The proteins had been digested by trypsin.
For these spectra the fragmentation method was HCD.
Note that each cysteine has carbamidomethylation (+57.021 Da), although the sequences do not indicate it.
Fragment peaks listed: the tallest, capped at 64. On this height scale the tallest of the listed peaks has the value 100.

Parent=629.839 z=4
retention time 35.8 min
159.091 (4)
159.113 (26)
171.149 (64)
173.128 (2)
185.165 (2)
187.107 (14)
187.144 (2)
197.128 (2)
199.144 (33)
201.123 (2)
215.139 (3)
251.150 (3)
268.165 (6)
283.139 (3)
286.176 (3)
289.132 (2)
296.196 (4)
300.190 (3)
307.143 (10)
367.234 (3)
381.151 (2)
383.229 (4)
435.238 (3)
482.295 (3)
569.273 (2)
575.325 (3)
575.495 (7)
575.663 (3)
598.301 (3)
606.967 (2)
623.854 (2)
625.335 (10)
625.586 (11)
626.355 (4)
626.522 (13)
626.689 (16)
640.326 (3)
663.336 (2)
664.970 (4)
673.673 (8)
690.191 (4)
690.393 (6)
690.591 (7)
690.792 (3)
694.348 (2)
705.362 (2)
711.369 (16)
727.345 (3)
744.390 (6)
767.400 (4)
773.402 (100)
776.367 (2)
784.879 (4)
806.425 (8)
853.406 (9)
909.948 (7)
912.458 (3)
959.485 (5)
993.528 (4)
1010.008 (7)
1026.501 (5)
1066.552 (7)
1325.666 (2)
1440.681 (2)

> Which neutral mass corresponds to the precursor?
2515.327 Da, where the mass equals 4 times (m/z − 1.00728).

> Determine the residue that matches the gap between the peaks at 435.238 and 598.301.
The spacing of 163.063 matches tyrosine (Y), whose residue mass is 163.063.

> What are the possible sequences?
VVSVLTVLHQDWLNGKEYKCK 99%

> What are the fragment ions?
773.40 [y19+++] | 171.15 [a2+] | 199.14 [b2+] | 159.11 [VS-CO internal] | 711.37 [y17+++] | 187.11 [VS internal] | 625.59 [parent-NH3++++] | 625.34 [parent-H2O++++] | 307.14 [y2+] | 853.41 [y13++] | 806.43 [y20+++] | 673.67 [y16+++] | 1010.01 [y16++] | 1066.55 [y17++] | 909.95 [y14++] | 268.17 [b3-H2O+] | 744.39 [y18+++] | 1026.50 [y8+] | 959.49 [y15++] | 159.09 [imm(W)] | 784.88 [y12++] | 912.46 [y7+] | 727.35 [y5+] | 215.14 [LT internal] | 251.15 [LH internal] | 286.18 [b3+] | 435.24 [y3+] | 367.23 [b4-H2O+] | 300.19 [SVL internal] | 598.30 [y4+] | 197.13 [LT-H2O internal] | 381.15 [HQD internal] | 173.13 [TV-CO internal] | 1325.67 [y10+] | 606.97 [y14+++] | 289.13 [y2-H2O+] | 187.14 [LT-CO internal] | 1440.68 [y11+] | 569.27 [y13+++] | 776.37 [y12-NH3++] | 201.12 [TV internal] | 663.34 [y10++]